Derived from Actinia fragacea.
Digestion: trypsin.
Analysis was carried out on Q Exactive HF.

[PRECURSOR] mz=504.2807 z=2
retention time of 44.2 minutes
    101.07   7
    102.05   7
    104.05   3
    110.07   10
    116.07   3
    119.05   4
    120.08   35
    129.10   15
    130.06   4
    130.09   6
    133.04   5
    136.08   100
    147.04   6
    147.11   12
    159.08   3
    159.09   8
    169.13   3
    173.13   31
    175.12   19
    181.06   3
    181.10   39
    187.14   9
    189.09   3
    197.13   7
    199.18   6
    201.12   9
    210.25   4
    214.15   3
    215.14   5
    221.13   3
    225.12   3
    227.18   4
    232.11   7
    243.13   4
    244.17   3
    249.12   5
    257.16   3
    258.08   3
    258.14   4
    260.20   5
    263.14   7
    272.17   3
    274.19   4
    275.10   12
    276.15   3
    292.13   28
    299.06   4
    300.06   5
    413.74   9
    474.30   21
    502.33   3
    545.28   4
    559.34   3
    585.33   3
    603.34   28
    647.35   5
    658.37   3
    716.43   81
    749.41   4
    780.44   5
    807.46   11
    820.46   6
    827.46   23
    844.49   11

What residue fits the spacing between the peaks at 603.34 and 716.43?
The gap amounts to 113.09; the matching residue is leucine or isoleucine (L/I) at residue mass 113.08.

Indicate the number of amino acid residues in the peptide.
Residue count: 8.

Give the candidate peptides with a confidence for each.
YQLESLVR (very strong)

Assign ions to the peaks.
175.12 is y1; 274.19 is y2; 474.30 is y4; 603.34 is y5; 716.43 is y6; 844.49 is y7; 292.13 is b2; 257.16 is y2-17; 585.33 is y5-18; 827.46 is y7-17; 413.74 is y7-18^2+; 275.10 is b2-17; 173.13 is internal SL-28; 201.12 is internal SL; 215.14 is internal LE-28; 225.12 is internal LE-18; 243.13 is internal LE; 101.07 is imm Q; 102.05 is imm E; 136.08 is imm Y

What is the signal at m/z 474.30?
Ion y4 is the peak at m/z 474.30: the last 4 residues (SLVR), charge 1+.

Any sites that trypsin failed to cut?
No missed sites.